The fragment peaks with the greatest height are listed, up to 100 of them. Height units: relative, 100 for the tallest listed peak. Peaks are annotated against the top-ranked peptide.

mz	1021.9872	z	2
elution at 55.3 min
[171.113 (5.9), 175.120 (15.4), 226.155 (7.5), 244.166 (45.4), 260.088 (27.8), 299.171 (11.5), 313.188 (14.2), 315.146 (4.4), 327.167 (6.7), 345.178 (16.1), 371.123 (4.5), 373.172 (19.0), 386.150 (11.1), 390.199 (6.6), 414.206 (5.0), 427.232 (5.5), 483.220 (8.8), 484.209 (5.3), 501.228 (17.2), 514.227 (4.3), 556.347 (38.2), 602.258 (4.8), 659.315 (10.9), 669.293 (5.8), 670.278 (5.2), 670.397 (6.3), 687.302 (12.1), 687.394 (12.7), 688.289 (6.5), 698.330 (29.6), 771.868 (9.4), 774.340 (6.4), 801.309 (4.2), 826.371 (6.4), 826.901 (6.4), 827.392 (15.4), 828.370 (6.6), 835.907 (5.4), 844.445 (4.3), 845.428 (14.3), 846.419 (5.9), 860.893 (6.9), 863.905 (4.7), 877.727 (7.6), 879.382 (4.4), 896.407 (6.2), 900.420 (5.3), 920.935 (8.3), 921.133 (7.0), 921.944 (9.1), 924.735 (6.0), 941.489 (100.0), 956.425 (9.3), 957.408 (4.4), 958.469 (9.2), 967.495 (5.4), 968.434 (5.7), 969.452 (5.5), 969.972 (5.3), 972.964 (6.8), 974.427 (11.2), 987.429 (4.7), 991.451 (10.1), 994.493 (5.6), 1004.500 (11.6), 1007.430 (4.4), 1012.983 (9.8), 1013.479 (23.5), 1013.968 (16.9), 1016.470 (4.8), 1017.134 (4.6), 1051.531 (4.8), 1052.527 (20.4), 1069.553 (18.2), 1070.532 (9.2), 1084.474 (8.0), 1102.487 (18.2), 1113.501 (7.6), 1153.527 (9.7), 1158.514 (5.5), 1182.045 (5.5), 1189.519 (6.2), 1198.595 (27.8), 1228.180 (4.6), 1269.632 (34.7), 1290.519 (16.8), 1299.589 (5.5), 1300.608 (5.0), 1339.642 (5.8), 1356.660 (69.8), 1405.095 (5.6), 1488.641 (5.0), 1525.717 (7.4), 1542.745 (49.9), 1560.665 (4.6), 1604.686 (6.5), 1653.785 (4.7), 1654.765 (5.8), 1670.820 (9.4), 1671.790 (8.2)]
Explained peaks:
y2	244.166
y5	556.347
y6	670.397
y7	844.445
y8	941.489
y9	1069.553
y10	1198.595
y11	1269.632
y12	1356.660
y13	1542.745
y13^2	771.868
y14	1670.820
y14^2	835.907
b3	260.088
b4	373.172
b5	501.228
b6	687.302
b7	774.340
b9	974.427
b10	1102.487
b16^2	900.420
y2-18	226.155
y9-18	1051.531
y9-17	1052.527
y12-17	1339.642
y13-17	1525.717
y14-17	1653.785
y14-18^2	826.901
y14-17^2	827.392
y17-18^2	969.452
y17-17^2	969.972
b5-18	483.220
b5-17	484.209
b6-18	669.293
b6-17	670.278
b8-17	828.370
b9-18	956.425
b9-17	957.408
b10-18	1084.474
a4	345.178
a6	659.315
precursor-18^2	1012.983
precursor-17^2	1013.479
int GL	171.113
int GLQ	299.171
int PSK	313.188
int QW	315.146
int PC(pam)N	386.150
int NPSK	427.232
int PC(pam)NPSK	698.330
Peptide: SDGLQWSAEQPC(pam)NPSKPK
Confidence: 90%
Calculated mass: 2041.9527 Da | Precursor mass error: +3.5 ppm | Backbone bonds with an ion: 12 of 17 | Taxon: Homo sapiens | Observed mass: 2041.960 Da | Residues whose order the peaks leave open: S1-G3, P14-K16, P17-K18

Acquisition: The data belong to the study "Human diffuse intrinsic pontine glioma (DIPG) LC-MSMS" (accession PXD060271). The sample under study is from Homo sapiens. Conditions of this sample: material: cells; extract: anti-Flag immunoprecipitation. The sample was digested using trypsin. The instrument was Q Exactive HF, and the fragmentation method was HCD.